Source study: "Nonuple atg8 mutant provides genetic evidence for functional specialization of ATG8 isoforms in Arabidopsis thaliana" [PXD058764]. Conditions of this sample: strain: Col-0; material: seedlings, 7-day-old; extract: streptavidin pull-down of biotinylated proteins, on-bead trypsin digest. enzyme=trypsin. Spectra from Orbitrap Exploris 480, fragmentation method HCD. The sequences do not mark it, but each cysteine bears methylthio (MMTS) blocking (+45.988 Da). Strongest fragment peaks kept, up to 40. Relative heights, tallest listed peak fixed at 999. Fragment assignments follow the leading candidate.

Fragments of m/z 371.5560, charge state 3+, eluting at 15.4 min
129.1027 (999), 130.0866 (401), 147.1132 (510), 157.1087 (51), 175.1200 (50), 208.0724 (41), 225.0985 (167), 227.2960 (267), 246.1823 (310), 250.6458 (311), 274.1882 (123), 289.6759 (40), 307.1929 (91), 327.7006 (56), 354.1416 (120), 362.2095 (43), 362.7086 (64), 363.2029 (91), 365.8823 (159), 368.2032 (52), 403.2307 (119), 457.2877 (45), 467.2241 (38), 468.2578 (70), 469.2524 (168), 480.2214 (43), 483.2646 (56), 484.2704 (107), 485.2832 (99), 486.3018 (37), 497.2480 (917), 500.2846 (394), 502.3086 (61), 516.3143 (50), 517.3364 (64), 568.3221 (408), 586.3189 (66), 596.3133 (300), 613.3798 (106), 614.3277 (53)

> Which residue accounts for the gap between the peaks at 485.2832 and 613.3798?
Difference 128.0966, in line with lysine (K) (residue mass 128.0950).

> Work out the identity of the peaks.
y1 175.12, y2 274.19, y3 403.23, y4 500.28, y4(2+) 250.65, b4 485.28, b5 613.38, b5(2+) 307.19, y1-18 157.11, y8-17(2+) 484.27, b4-17 468.26, a4 457.29, precursor-17(3+) 365.88

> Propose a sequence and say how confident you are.
KRAEKPEVR 99%

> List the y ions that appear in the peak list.
y1, y2, y3 and y4.

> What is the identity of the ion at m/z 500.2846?
m/z 500.2846 represents y4, namely the last 4 residues (PEVR), charge 1+.

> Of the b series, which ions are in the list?
b4 and b5.

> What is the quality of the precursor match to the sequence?
The computed m/z is 371.5560; the error is therefore 0.0 ppm.